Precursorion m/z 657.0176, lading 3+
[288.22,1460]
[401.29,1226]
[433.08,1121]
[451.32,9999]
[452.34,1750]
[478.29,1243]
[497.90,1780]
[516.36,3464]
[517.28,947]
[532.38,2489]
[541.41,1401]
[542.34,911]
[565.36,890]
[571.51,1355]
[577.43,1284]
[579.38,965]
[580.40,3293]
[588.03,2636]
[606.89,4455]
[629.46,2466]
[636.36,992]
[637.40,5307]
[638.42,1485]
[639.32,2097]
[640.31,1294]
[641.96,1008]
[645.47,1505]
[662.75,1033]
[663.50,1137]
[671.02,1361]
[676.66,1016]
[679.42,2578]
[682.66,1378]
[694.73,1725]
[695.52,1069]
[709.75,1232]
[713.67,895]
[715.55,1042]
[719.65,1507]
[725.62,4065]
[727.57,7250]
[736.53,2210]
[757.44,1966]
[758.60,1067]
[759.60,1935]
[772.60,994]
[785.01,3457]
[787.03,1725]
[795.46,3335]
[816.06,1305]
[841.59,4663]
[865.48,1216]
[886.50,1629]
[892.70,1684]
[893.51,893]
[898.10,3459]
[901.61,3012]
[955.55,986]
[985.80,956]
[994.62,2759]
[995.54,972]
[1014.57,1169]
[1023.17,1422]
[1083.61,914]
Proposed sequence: (tmtpro)-LFTEC(cam)QEQLDILR
How sure: 99%
Next best: none found
Mods: a TMTpro tag on the N-terminus and carbamidomethylation on C5
Chemical formula: C80[13C]7H142N20[15N]2O27S
Monoisotopic mass: 1968.0311 Da
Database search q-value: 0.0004
From protein: Protein HIRA (HIRA, P54198)
Protein's organism: Homo sapiens
Neutral mass: 1968.031 Da
Ion assignments: 727.57: b9++ | 841.59: b11++ | 606.89: b7++ | 516.36: y4+ | 898.10: b12++ | 785.01: b10++ | 795.46: b4+ | 588.03: y9++ | 629.46: y5+ | 757.44: y6+ | 886.50: y7+ | 288.22: y2+ | 671.02: b8++ | 401.29: y3+ | 1014.57: y8+ | 758.60: y6+ M+1 | 955.55: b5+ | 517.28: y4+ M+1 | 1083.61: b6+ | 565.36: b2+

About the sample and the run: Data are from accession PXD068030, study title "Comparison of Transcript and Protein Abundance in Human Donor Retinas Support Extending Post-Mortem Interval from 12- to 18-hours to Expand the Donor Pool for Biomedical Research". This sample is of Homo sapiens origin. Recorded for this sample: material: retina (macular punch inferior to fovea); mixed in multiplex: post-mortem interval 12 h and 18 h, 7 donors; fraction: high pH fraction 26% acetonitrile. The proteins had been digested by trypsin. Fragmentation was carried out by CID, with Orbitrap Eclipse as the instrument. The fragment scans are low resolution (about ±0.5 m/z).